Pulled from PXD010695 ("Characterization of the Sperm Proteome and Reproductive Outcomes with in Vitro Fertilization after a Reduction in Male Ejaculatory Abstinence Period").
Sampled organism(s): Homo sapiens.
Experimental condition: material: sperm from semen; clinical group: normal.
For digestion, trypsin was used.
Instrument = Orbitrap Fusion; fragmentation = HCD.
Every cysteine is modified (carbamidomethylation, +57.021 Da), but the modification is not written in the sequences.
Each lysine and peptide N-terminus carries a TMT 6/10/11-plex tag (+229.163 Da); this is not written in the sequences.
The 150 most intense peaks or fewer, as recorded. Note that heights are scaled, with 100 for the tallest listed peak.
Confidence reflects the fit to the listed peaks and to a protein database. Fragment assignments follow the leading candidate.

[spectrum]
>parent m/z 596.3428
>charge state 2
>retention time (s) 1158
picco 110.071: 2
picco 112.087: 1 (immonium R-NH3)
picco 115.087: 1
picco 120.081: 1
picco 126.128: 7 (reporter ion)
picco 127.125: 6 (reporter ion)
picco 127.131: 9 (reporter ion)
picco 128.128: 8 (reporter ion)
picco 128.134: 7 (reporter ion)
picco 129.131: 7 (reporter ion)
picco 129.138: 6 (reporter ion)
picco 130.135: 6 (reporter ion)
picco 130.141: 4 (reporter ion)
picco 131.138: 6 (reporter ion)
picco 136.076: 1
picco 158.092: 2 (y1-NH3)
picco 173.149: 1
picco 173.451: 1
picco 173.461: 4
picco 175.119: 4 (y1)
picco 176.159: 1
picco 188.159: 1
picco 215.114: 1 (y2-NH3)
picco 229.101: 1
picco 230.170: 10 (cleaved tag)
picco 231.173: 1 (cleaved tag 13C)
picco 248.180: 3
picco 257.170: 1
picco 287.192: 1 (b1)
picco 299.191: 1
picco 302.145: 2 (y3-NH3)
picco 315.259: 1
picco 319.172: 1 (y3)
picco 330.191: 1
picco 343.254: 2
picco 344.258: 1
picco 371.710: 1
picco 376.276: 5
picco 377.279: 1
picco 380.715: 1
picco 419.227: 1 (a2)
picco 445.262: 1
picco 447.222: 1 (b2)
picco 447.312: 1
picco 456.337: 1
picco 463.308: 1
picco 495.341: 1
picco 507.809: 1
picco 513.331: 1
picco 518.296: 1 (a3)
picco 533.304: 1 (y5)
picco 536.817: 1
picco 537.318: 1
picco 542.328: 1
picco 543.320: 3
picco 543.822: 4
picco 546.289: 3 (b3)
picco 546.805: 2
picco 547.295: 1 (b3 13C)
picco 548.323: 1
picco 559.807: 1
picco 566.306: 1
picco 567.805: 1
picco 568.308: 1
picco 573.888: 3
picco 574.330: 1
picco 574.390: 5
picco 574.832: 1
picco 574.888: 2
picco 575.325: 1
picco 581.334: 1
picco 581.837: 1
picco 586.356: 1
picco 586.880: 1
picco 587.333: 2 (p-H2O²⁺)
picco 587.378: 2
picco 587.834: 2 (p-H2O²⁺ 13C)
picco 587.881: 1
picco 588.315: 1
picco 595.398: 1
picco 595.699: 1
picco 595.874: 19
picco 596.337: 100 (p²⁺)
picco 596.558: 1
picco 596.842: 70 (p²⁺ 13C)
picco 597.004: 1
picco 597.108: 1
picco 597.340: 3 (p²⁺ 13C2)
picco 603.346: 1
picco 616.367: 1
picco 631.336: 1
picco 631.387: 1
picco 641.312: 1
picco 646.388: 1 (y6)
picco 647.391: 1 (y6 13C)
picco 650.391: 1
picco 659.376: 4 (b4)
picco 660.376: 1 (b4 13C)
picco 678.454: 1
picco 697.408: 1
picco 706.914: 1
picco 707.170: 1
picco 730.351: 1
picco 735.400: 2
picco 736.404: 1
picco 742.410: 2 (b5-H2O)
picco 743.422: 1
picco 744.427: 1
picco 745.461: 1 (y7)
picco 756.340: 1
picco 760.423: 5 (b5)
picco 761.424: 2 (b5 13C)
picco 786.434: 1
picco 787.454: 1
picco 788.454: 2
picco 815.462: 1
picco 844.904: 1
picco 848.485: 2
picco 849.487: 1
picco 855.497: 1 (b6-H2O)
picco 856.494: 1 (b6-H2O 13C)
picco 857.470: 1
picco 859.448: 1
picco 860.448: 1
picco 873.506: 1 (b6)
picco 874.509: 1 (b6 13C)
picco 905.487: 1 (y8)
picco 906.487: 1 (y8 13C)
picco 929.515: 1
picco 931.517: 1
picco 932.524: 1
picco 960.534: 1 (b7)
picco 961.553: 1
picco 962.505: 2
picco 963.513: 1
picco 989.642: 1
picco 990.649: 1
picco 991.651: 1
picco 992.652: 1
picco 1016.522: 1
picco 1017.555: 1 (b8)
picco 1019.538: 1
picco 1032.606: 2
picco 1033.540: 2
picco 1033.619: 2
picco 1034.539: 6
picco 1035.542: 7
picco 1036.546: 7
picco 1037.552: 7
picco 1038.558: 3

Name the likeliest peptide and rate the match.
GCVITISGR, secure, 99%

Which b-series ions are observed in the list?
b1, b2, b3, b4, b5, b6, b7 and b8.